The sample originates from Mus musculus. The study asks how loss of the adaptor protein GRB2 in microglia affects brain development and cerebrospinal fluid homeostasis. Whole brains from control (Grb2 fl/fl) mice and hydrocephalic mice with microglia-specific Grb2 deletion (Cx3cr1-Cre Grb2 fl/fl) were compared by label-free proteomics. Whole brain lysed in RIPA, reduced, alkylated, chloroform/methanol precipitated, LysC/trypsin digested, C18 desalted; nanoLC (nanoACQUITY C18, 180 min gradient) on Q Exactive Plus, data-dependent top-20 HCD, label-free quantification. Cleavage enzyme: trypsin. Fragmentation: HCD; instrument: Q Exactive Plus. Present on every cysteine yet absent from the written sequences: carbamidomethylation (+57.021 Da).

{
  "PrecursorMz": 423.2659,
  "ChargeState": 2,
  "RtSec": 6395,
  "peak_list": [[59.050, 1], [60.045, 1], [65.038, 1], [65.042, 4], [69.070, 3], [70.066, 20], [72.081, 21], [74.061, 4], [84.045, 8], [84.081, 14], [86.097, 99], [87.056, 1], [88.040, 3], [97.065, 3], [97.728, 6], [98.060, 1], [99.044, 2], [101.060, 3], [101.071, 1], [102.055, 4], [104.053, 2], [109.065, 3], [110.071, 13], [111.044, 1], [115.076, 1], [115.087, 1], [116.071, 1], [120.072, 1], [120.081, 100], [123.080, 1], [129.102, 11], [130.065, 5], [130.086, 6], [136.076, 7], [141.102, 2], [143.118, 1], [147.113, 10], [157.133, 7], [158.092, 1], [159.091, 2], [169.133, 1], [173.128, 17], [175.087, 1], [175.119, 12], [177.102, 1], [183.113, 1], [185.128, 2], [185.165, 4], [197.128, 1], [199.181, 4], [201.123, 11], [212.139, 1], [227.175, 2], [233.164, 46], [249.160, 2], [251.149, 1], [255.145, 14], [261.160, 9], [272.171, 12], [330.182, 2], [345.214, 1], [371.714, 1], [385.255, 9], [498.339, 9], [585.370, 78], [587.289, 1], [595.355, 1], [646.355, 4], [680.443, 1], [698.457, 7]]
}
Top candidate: FLSILPR (prob. 0.85) / FLSLIPR (prob. 0.10)
Elemental formula: C41H68N10O9
Calculated mass: 844.5171 Da
Precursor mass error: +0.2 ppm
Measured neutral mass: 844.517 Da
Fragment assignments, taking the likeliest candidate: y1 at 175.119, y2 at 272.171, y3 at 385.255, y4 at 498.339, y5 at 585.370, y6 at 698.457, b2 at 261.160, y1-NH3 at 158.092, y2-NH3 at 255.145, y6-H2O at 680.443, b3-H2O at 330.182, a2 at 233.164, LS-CO internal at 173.128, LS-H2O internal at 183.113, IL-CO internal at 199.181, LS internal at 201.123, IL internal at 227.175, imm(S) at 60.045, imm(P) at 70.066, imm(L/I) at 86.097, imm(F) at 120.081